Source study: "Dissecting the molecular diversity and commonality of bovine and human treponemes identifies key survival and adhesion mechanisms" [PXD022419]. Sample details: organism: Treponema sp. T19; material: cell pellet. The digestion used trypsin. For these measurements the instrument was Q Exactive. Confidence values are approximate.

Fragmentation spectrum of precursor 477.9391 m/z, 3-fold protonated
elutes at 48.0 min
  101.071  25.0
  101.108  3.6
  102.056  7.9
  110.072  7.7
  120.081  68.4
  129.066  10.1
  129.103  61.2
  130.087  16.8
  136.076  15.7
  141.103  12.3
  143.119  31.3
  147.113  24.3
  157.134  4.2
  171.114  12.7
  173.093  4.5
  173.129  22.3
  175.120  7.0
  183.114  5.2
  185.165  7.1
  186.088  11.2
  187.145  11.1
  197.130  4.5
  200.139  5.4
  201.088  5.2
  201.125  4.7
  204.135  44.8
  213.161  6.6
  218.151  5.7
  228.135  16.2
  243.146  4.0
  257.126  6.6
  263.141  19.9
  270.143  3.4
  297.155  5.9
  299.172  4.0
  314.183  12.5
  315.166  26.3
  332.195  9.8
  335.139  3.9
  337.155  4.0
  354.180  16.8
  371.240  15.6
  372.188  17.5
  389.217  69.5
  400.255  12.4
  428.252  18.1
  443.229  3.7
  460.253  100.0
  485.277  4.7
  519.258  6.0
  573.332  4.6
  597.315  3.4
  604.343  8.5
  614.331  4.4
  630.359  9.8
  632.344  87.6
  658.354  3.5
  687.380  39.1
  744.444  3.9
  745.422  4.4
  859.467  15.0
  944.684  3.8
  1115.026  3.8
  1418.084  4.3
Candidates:
- KGEIFGIGGLAGQGK, very high
Mass error: +5.1 ppm; Backbone bonds with an ion: 11 of 14; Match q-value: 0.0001; Precursor neutral mass: 1430.795 Da
Ion assignments:
460.253	y5
632.344	b6
389.217	y4
120.081	immonium F
129.103	y1-H2O
204.135	y2
687.380	y8
143.119	int(GI-CO)
315.166	b3
101.071	immonium Q
147.113	y1
428.252	b4
372.188	y4-NH3
130.087	y1-NH3
228.135	int(GIG)
859.467	b9
171.114	int(GI)
314.183	y3-H2O
400.255	a4
186.088	int(GQ)
129.066	int(AG)
332.195	y3
630.359	y7
604.343	a6
102.056	immonium E
257.126	int(AGQ)
297.155	b3-H2O
573.332	y6
614.331	b6-H2O
745.422	b7
299.172	int(GGLA)
443.229	y5-NH3
101.108	a1